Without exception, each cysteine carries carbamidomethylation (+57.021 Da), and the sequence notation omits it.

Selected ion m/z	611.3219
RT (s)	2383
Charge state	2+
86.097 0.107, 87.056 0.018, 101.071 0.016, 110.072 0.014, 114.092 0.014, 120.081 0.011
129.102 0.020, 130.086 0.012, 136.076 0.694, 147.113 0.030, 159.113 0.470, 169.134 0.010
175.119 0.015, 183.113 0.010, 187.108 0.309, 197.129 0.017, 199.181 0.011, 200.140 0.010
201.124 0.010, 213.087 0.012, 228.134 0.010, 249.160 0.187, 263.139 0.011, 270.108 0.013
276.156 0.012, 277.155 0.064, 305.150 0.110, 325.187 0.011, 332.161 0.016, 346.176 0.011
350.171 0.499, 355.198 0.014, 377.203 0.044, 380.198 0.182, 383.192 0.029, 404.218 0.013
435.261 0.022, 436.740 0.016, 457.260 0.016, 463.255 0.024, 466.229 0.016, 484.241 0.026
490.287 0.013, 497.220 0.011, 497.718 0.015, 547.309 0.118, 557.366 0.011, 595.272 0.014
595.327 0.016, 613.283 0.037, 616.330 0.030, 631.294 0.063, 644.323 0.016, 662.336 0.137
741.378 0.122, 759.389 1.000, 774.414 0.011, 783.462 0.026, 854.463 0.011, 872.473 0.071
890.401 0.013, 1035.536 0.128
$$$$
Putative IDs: {"SVYLPN[Deamidated]GLTEK": "99%"}
Modified residues: deamidation on N6
Formula: C55H88N12O19
Calculated monoisotopic mass: 1220.6289 Da
Precursor mass error: +0.3 ppm
Explained intensity: 89%
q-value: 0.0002
From protein: Slr1066 protein (slr1066, P72902)
Location: 189-199
Taxon: Synechocystis sp.
Observed mass: 1220.629 Da
Peak assignments:
imm L/I: 86.097
y1-H2O: 129.102
y1-NH3: 130.086
imm Y: 136.076
y1: 147.113
a2: 159.113
b2: 187.108
int. PN[Deamidated]: 213.087
int. YL-CO: 249.160
int. VY: 263.139
int. PN[Deamidated]G: 270.108
y2: 276.156
int. YL: 277.155
b3-H2O: 332.161
b3: 350.171
y3: 377.203
y7++: 380.198
int. LPN[Deamidated]G: 383.192
a4: 435.261
y8++: 436.740
b4: 463.255
int. PN[Deamidated]GLT: 484.241
y4: 490.287
y5: 547.309
int. PN[Deamidated]GLTE: 613.283
y6-H2O: 644.323
y6: 662.336
y7-H2O: 741.378
y7: 759.389
y8-H2O: 854.463
y8: 872.473
y9: 1035.536

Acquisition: The biological source of the sample is Synechocystis sp. PCC 6803 substr. GT-I. The sample: strain: PCC 6803 substrain GT-I; material: cells; medium: BG-11; setting: turbidostat photobioreactor, artificial day-night light regime, 7% CO2. Proteins were proteolysed with trypsin. Mass spectrometer: Q Exactive HF. Fragmentation method: HCD.